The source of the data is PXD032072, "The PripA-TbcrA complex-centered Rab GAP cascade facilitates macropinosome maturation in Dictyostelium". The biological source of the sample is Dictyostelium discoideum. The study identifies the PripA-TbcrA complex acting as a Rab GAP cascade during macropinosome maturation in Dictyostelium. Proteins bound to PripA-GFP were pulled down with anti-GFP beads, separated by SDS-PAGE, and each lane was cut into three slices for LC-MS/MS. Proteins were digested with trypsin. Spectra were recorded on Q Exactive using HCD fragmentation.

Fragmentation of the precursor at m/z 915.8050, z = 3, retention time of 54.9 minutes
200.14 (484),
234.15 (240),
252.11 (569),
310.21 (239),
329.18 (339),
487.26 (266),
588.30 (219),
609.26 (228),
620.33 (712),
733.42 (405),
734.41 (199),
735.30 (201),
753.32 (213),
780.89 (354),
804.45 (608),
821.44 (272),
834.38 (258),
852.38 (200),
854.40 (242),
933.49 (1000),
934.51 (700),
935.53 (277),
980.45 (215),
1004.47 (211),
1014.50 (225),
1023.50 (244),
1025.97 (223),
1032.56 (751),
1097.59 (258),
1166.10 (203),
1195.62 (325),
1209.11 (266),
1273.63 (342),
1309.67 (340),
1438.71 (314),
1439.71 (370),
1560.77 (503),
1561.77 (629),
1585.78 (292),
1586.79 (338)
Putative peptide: AKESATIETTKFENYVEALGSDTIK (high, 99%)
Molecular formula: C120H193N29O44
Error: +6.4 ppm
Share of listed intensity explained: 52%
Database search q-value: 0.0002
Protein: Major vault protein beta (mvpB, P54659)
Residues: 770-794
Precursor neutral mass: 2744.393 Da
Order taken from the database: A1-K2, S4-A5, I7-K11, G20-K25
Peaks accounted for: 200.14: b2, 329.18: b3, 487.26: b5, 588.30: b6, 620.33: y6, 733.42: y7, 804.45: y8, 933.49: y9, 1032.56: y10, 1195.62: y11, 1209.11: y22++, 1273.63: y23++, 1309.67: y12, 1438.71: y13, 1439.71: y13 13C, 1585.78: y14, 1586.79: y14 13C